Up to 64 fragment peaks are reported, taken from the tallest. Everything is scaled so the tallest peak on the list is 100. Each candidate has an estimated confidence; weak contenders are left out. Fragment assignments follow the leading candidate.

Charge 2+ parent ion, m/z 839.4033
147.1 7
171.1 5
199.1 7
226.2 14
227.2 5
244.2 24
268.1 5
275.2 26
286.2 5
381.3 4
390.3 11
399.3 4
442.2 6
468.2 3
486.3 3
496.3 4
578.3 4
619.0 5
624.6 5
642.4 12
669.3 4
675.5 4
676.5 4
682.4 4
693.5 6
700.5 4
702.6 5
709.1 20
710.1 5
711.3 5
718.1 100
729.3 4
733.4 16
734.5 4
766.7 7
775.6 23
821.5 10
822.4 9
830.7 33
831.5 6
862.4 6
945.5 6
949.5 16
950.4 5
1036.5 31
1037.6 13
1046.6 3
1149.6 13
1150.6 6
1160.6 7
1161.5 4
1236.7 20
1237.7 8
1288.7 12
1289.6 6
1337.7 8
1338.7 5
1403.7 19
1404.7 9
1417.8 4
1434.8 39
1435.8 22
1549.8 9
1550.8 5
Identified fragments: 147.1 = y1 +K | 275.2 = y2 +K | 390.3 = y3 +D | 676.5 = y6 +NGD | 733.4 = y7 +G | 862.4 = y8 +E | 949.5 = y9 +S | 1036.5 = y10 +S | 1149.6 = y11 +L | 1236.7 = y12 +S | 619.0 = y12^2+ | 1337.7 = y13 +T | 669.3 = y13^2+ | 1434.8 = y14 +P | 718.1 = y14^2+ | 1549.8 = y15 +D | 775.6 = y15^2+ | 244.2 = b2 +KD | 442.2 = b4 +PT | 642.4 = b6 +SL | 729.3 = b7 +S | 945.5 = b9 +SE | 1288.7 = b13 | 1403.7 = b14 +D | 1417.8 = y14-NH3 | 709.1 = y14-H2O^2+ | 226.2 = b2-H2O | 624.6 = b6-H2O | 711.3 = b7-H2O | 830.7 = parent-H2O^2+ | 734.5 = y7 13C | 950.4 = y9 13C | 1037.6 = y10 13C | 1150.6 = y11 13C | 1237.7 = y12 13C | 1289.6 = b13 13C | 1338.7 = y13 13C | 1404.7 = b14 13C | 1435.8 = y14 13C | 1550.8 = y15 13C
Best match: KDPTSLSSEGNGDDKK, probability 99%
Elemental formula: C67H112N20O30 | Monoisotopic mass: 1676.7853 Da | Matched intensity: 83% | From protein: Uncharacterized protein (Tb06.28P18.1040, Q585M2) | Protein positions: 352-367 | Observed mass: 1676.792 Da | Stretches of unproven order: N11-D13

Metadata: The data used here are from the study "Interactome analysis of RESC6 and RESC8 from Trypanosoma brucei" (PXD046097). The sample originates from Trypanosoma brucei. The study asks how the organizer protein RESC14 shapes protein interactions within the RNA editing substrate binding complex in Trypanosoma brucei mitochondria. RESC6 and RESC8 were TurboID-tagged in a RESC14 RNAi background, biotinylated mitochondrial proteins were pulled down with streptavidin, and the parental 29-13 cells served as the negative control. Sample conditions: strain: procyclic form 29-13; material: mitochondrial extract; extract: streptavidin pulldown of biotinylated proteins; genotype: RESC6-TurboID, RESC14 RNAi. Digestion protease: trypsin. Fragment spectra were generated by HCD and measured on Orbitrap Fusion Lumos. Fragments were measured at unit resolution, so match them within 0.5 m/z.